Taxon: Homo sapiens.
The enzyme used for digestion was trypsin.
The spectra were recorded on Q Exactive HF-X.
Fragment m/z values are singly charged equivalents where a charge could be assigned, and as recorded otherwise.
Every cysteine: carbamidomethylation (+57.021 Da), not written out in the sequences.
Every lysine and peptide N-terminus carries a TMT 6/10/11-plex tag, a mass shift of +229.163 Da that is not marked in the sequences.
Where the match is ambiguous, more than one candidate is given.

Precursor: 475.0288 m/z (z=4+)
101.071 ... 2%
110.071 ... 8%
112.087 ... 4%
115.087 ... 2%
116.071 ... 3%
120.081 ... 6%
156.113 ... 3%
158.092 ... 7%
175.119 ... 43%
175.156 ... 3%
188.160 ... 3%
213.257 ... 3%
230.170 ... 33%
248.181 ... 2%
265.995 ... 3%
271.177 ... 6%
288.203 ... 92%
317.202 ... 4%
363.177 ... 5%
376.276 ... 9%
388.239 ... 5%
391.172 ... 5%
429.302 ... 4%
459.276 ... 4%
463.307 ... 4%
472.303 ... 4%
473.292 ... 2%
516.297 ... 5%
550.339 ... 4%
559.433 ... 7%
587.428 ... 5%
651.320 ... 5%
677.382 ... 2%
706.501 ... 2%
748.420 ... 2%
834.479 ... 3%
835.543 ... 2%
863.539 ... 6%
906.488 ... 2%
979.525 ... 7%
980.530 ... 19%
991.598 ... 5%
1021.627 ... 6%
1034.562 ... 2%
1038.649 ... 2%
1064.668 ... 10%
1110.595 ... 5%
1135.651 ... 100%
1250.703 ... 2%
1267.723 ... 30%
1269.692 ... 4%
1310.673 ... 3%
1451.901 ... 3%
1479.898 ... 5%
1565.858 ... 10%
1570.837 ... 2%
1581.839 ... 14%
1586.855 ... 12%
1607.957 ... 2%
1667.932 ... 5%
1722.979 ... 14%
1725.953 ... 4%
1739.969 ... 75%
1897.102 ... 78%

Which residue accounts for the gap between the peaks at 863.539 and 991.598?
The gap amounts to 128.059; the matching residue is glutamine (Q) at residue mass 128.059.

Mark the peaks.
175.12: y1 +R, 388.24: y4^2 +KQD, 1034.56: y6 +QM, 1310.67: y8 +FE, 587.43: b1 +K, 863.54: b3 +FE, 991.60: b4 +Q, 1479.90: b6 +MK, 1607.96: b7 +Q, 1722.98: b8 +D, 158.09: y1-17, 559.43: a1, 706.50: a2, 835.54: a3, 1451.90: a6, 1897.10: parent, 101.07: immonium Q, 112.09: immonium R-17, 120.08: immonium F, 230.17: tag ion

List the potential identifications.
KFEQMKQDR (near certain, 99%)

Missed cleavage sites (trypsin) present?
2, on the C-terminal side of K1 and K6.

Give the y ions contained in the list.
y1, y4, y6 and y8.

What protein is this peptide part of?
Polyadenylate-binding protein 1 (PABPC1, P11940), residues 279 to 287.